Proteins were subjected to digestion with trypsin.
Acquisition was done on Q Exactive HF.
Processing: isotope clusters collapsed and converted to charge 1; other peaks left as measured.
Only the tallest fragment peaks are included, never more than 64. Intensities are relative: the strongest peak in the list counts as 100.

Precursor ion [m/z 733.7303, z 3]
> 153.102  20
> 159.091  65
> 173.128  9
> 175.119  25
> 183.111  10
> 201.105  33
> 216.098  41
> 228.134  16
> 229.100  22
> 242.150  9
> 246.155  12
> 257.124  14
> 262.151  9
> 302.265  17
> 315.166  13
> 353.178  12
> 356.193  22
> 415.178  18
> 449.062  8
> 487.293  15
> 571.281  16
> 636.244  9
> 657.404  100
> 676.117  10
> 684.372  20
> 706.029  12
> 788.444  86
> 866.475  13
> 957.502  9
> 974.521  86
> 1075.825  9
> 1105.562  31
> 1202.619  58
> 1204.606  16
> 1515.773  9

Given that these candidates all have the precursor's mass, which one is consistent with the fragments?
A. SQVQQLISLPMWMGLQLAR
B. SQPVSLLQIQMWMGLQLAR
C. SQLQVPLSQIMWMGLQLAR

Which one? A, SQVQQLISLPMWMGLQLAR. Matched b and y ions stand at 12 for A, 8 for B and 8 for C.

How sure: almost certain
Ions assigned: {"159.091": "imm W", "175.119": "y1", "201.105": "internal-PM-CO", "216.098": "b2", "228.134": "internal-QV", "229.100": "internal-PM", "242.150": "internal-QL", "246.155": "y2", "257.124": "internal-QQ", "315.166": "b3", "356.193": "internal-QVQ", "415.178": "internal-PMW", "487.293": "y4", "571.281": "b5", "657.404": "y6", "684.372": "b6", "788.444": "y7", "866.475": "b8-H2O", "957.502": "y8-NH3", "974.521": "y8", "1105.562": "y9", "1202.619": "y10"}